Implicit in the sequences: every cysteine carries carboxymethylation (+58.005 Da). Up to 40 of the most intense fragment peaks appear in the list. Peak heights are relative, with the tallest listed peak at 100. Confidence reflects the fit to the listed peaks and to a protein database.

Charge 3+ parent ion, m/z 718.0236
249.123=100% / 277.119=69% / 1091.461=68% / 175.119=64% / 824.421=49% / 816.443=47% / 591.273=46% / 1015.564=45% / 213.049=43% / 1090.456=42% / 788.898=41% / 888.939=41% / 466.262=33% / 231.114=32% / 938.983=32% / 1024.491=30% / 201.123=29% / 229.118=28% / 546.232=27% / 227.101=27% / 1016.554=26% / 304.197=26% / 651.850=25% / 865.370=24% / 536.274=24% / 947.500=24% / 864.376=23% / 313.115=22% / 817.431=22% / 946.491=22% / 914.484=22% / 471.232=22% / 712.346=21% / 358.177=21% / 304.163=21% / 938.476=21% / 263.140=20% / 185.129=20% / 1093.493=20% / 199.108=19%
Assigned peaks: a2 249.123, b2 277.119, y1 175.119, y14++ 824.421, y7-H2O 816.443, y13++ 788.898, y15++ 888.939, y8++ 466.262, y16++ isotope 938.983, int. VE-CO 201.123, int. VE 229.118, int. EP 227.101, y11++ 651.850, y7-NH3 817.431, y8-NH3 914.484, prec-NH3+++ 712.346, b3-H2O 358.177, y16++ 938.476, int. PT 199.108
Candidates, best first:
* EFVEACLNKEPSFRPTAR	90%
Calculated mass: 2151.0419 Da | Intensity explained: 53% | Bonds covered: 7 of 17 | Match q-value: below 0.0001 | Protein match: Serine/threonine-protein kinase 24 (STK24, A0A2R8MPQ5) | Protein's organism: Callithrix jacchus | Neutral mass: 2151.049 Da

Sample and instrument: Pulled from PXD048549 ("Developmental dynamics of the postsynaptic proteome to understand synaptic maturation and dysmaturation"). Organisms in this study: Callithrix jacchus and Mus musculus. The study tracks how the protein composition of the postsynaptic density changes during brain development in mice (2 to 12 weeks) and common marmosets (0 to 24 months) using label-free proteomics of purified postsynaptic density fractions. This dataset holds a single marmoset brain run, so it supports no within-dataset comparison. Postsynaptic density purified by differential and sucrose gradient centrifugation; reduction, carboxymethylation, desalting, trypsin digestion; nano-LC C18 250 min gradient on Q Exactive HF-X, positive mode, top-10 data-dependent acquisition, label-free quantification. Conditions of this sample: health: normal; time: adult; extract: postsynaptic density fraction. Enzymatic digestion was performed using trypsin. Mass spectrometer: Q Exactive HF-X. Fragmentation method: HCD.